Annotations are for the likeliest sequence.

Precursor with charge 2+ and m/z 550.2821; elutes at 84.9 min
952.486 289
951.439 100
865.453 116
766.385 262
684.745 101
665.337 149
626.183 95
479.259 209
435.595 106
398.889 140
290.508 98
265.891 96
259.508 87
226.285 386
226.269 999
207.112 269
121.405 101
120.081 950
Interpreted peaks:
479.26  y4
665.34  y5 +W
766.39  y6 +T
865.45  y7 +V
952.49  y8 +S
207.11  a2
120.08  imm(F)
Leading candidate: FSVTWNFAK
Conf.: 0.99
Runners-up: nothing close
Mods: none | Calculated mass: 1098.5498 Da | Bonds covered: 5 of 8 | From protein: Uncharacterized protein (CHLRE_16g657550v5, A0A2K3CTA4) | Organism: Chlamydomonas reinhardtii | Observed mass: 1098.550 Da

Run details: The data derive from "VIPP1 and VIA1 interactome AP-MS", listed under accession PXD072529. Species listed for the study: Synechocystis sp. PCC 6803 and Chlamydomonas reinhardtii. Sample details: extract: co-immunoprecipitation eluate, in-gel trypsin digest. Digested with trypsin. Acquired with HCD fragmentation.